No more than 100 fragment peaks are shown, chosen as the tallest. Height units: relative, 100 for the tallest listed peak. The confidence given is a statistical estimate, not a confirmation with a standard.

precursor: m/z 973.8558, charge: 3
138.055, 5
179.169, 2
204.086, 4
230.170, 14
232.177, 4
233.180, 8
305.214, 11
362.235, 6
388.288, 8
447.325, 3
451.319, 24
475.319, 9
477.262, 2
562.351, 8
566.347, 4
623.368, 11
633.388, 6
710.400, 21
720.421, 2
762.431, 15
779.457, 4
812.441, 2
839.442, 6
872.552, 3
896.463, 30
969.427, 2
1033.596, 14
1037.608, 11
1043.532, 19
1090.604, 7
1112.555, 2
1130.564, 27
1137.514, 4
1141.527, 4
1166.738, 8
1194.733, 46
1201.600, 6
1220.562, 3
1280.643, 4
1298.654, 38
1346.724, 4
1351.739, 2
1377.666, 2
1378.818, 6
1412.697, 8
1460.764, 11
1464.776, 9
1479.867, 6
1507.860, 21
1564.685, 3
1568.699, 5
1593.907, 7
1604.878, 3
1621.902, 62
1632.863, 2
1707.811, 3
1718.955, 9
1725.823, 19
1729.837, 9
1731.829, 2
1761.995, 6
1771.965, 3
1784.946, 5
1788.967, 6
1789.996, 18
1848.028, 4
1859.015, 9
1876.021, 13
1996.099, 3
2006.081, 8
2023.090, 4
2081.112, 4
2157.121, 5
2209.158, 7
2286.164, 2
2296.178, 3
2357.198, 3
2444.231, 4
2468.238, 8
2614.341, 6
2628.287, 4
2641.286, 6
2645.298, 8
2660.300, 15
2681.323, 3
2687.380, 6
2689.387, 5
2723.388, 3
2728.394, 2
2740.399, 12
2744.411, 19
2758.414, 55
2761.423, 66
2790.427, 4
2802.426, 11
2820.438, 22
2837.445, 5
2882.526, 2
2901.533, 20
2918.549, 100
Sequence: [TMTpro]-GISAEK[TMTpro]PSENPASFGESGDK[TMTpro], secure
PTMs: a TMTpro tag on the N-terminus, a TMTpro tag on K6 and a TMTpro tag on K20
Explained intensity: 45%
Bonds covered: 18 of 19
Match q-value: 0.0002
Taxon: Rattus norvegicus
Order not shown by the fragments: P7-S8
Ion assignments:
| m/z | ion |
|---|---|
| 1621.90 | b10 |
| 1194.73 | b6 |
| 1298.65 | y10 |
| 896.46 | y6 |
| 1130.56 | y8 |
| 451.32 | y1 |
| 1507.86 | b9 |
| 710.40 | y4 |
| 1725.82 | y14 |
| 1043.53 | y7 |
| 1790.00 | b12 |
| 762.43 | b5 |
| 305.21 | whole tag |
| 623.37 | y3 |
| 475.32 | b2 |
| 1718.96 | b11 |
| 1859.02 | b13-H2O |
| 1166.74 | a6 |
| 1412.70 | y11 |
| 562.35 | b3 |
| 2006.08 | b14-H2O |
| 1593.91 | a10 |
| 362.24 | b1 |
| 1762.00 | a12 |
| 633.39 | b4 |
| 839.44 | y5 |
| 1378.82 | b8 |
| 1201.60 | y9 |
| 1479.87 | a9 |
| 566.35 | y2 |
| 1280.64 | y10-H2O |
| 2081.11 | b15 |
| 1707.81 | y14-H2O |
| 447.33 | a2 |
| 1604.88 | b10-NH3 |
| 720.42 | SAEK[TMTpro] internal |
| 1112.56 | y8-H2O |

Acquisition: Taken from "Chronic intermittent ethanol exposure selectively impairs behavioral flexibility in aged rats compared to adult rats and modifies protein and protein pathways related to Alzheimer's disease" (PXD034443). The sample is from Rattus norvegicus. Recorded for this sample: material: hippocampus; time: aged (70 weeks old at start); tmt mix: ethanol gavage and water gavage rats; fraction: 23. Digestion of the proteins employed trypsin. Instrument | Q Exactive HF.